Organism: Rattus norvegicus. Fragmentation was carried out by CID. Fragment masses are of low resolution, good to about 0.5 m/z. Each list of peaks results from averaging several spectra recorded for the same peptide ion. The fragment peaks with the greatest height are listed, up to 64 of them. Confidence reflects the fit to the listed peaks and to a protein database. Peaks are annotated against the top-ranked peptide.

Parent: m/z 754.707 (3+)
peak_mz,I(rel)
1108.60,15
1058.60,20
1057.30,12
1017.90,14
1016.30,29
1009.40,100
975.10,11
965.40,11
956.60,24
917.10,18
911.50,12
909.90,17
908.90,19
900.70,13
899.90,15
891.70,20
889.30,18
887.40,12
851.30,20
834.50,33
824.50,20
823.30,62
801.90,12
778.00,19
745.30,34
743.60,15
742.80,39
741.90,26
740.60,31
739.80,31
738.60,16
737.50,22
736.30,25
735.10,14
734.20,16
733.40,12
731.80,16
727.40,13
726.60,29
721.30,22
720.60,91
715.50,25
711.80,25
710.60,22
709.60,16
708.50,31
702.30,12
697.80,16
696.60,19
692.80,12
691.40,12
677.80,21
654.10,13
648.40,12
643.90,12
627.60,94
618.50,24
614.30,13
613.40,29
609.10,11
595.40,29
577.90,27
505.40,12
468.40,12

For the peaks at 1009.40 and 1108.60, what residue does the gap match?
The gap amounts to 99.20; the matching residue is valine (V) at residue mass 99.07.

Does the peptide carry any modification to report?
No reportable modification.

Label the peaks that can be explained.
577.90 (b(10)++); 595.40 (y(5)); 627.60 (b(11)++); 708.50 (y(6)); 709.60 (y(6) iso1); 720.60 (b(12)++); 733.40 (y(12)++); 778.00 (b(13)++); 823.30 (y(7)); 834.50 (b(14)++); 889.30 (y(15)++); 956.60 (b(16)++); 1009.40 (y(8)); 1058.60 (b(18)++); 1108.60 (y(9))

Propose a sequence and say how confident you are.
GYKHPLTLEDVWDIDEGFK [0.99]

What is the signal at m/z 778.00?
At m/z 778.00 the ion is b(13)++, which denotes the first 13 residues (GYKHPLTLEDVWD), charge 2+.

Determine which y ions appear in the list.
y5, y6, y7, y8, y9, y12 and y15.